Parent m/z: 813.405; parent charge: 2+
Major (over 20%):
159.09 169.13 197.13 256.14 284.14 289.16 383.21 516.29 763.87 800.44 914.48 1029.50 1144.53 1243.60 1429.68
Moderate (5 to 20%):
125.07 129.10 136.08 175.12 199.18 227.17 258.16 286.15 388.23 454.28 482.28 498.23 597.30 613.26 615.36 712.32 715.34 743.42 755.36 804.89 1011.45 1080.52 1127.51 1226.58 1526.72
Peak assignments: 175.12 = y1, 289.16 = y2, 388.23 = y3, 516.29 = y4, 615.36 = y5, 743.42 = y6, 800.44 = y7, 914.48 = y8, 1029.50 = y9, 1144.53 = y10, 1243.60 = y11, 1429.68 = y12, 715.34 = y12(2+), 1526.72 = y13, 763.87 = y13(2+), 197.13 = b2, 383.21 = b3, 482.28 = b4, 597.30 = b5, 1011.45 = b9, 1127.51 = y10-17, 1226.58 = y11-17, 755.36 = y13-17(2+), 169.13 = a2, 454.28 = a4, 804.89 = precursor-17(2+), 256.14 = int(PW-28), 258.16 = int(WV-28), 284.14 = int(PW), 286.15 = int(WV), 498.23 = int(PWVD), 613.26 = int(PWVDD), 159.09 = imm(W)
Peptide candidates:
- VPWVDDNGQVQVNR (0.99)
Modified residues: none | Molecular formula: C70H108N22O23 | Monoisotopic mass: 1624.7958 Da | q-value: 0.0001 | Observed mass: 1624.795 Da

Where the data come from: Protease for the digest: trypsin.